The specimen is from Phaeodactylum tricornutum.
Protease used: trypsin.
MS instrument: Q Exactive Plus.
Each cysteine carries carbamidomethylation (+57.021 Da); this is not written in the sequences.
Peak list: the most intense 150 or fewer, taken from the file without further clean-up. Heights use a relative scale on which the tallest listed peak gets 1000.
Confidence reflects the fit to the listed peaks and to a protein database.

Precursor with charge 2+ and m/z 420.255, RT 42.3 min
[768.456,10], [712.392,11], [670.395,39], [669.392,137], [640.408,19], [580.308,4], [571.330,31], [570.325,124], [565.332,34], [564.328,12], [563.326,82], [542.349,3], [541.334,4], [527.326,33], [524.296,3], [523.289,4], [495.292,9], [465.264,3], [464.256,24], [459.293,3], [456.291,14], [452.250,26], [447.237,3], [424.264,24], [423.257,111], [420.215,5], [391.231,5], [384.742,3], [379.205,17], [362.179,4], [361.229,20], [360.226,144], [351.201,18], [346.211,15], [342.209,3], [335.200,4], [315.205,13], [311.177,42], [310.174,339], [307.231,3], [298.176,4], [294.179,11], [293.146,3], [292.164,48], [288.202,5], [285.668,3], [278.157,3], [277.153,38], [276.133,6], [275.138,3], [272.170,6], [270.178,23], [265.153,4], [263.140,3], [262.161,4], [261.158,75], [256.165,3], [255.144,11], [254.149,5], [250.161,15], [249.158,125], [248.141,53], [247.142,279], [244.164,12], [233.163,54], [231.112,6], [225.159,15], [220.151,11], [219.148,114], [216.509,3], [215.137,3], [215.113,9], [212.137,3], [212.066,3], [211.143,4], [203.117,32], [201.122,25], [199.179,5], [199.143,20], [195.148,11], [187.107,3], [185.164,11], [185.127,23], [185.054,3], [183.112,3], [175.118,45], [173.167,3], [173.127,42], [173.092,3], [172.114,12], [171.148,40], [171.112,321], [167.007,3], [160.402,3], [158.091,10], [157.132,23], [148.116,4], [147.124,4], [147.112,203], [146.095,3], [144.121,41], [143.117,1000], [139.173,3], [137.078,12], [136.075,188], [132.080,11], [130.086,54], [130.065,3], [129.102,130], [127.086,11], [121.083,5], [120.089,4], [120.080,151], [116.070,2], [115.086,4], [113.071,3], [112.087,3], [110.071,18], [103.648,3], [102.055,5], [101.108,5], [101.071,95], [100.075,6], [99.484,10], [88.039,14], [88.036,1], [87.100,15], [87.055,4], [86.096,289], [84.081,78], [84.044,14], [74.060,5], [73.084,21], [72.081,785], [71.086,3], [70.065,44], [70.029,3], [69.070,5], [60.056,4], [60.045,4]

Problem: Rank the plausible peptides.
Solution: AVVFLYK (0.99)

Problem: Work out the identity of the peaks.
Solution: 72.081: imm(V); 73.084: imm(V) iso1; 84.081: imm(K-NH3); 86.096: imm(L/I); 87.100: imm(L/I) iso1; 101.108: imm(K); 120.080: imm(F); 121.083: imm(F) iso1; 129.102: y1-H2O; 130.086: y1-NH3; 136.075: imm(Y); 137.078: imm(Y) iso1; 143.117: a2; 144.121: a2 iso1; 147.112: y1; 148.116: y1 iso1; 171.112: b2; 171.148: int. VV-CO; 172.114: b2 iso1; 199.143: int. VV; 219.148: int. VF-CO; 220.151: int. VF-CO iso1; 233.163: int. FL-CO; 247.142: int. VF; 261.158: int. FL; 262.161: int. FL iso1; 270.178: b3; 277.153: y4-NH3^2; 285.668: y4^2; 292.164: y2-H2O; 293.146: y2-NH3; 310.174: y2; 311.177: y2 iso1; 335.200: y5^2; 346.211: int. VVF; 360.226: int. VFL; 361.229: int. VFL iso1; 423.257: y3; 424.264: y3 iso1; 459.293: int. VVFL; 523.289: int. VFLY; 570.325: y4; 571.330: y4 iso1; 669.392: y5; 670.395: y5 iso1; 768.456: y6